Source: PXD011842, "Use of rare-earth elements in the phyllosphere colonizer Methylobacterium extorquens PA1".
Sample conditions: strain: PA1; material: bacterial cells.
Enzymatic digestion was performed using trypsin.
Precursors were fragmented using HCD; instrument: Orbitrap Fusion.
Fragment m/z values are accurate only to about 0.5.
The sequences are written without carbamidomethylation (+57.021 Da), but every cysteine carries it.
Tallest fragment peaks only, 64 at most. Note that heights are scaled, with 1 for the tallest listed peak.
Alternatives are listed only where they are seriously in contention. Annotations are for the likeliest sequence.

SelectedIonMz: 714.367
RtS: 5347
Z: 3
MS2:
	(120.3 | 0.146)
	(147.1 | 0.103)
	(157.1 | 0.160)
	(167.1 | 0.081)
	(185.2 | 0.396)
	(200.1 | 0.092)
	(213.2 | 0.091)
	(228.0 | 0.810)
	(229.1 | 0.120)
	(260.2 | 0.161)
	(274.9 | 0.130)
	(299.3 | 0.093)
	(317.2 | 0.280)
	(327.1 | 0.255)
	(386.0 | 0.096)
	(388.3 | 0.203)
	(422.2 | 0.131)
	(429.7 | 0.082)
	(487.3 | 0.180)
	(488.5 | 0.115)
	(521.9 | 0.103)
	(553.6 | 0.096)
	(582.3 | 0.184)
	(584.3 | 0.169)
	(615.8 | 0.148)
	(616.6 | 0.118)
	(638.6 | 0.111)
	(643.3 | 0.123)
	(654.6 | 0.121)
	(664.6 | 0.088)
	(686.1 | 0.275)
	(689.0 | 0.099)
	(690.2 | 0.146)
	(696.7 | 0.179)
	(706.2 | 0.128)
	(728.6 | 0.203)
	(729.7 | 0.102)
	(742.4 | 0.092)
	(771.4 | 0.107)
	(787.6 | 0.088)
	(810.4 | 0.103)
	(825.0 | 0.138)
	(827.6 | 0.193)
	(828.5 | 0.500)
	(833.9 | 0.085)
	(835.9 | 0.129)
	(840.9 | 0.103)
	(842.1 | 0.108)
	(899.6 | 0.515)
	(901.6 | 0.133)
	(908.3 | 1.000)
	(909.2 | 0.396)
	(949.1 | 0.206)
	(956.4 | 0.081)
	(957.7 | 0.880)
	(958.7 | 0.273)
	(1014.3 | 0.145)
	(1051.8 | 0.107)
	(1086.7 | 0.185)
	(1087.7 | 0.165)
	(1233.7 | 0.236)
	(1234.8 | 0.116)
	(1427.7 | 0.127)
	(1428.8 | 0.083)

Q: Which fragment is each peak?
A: 147.1 y1 +K, 260.2 y2 +L, 317.2 y3 +G, 388.3 y4 +A, 728.6 y7 +IQV, 1086.7 y10 +DNE, 1233.7 y11 +F, 686.1 y12++ +H, 1427.7 y13 +G, 957.7 y17++, 1014.3 y18++ +I, 228.0 b2 +(carb)-AI, 327.1 b3 +V, 771.4 b7, 584.3 b5-NH3, 299.3 a3 or y3-H2O, 487.3 y5 or b4, 908.3 b8 or y16++, 120.3 immonium F, 729.7 y7 isotope, 1234.8 y11 isotope, 1428.8 y13 isotope

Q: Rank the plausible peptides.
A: (carb)-AIVCNIGHFDNEIQVAGLK
ID confidence: probable

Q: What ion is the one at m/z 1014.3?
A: That's y18++ at m/z 1014.3, in other words the last 18 residues (IVCNIGHFDNEIQVAGLK), charge 2+.

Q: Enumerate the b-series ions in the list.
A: b2, b3 and b7.

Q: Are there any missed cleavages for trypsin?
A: There are none.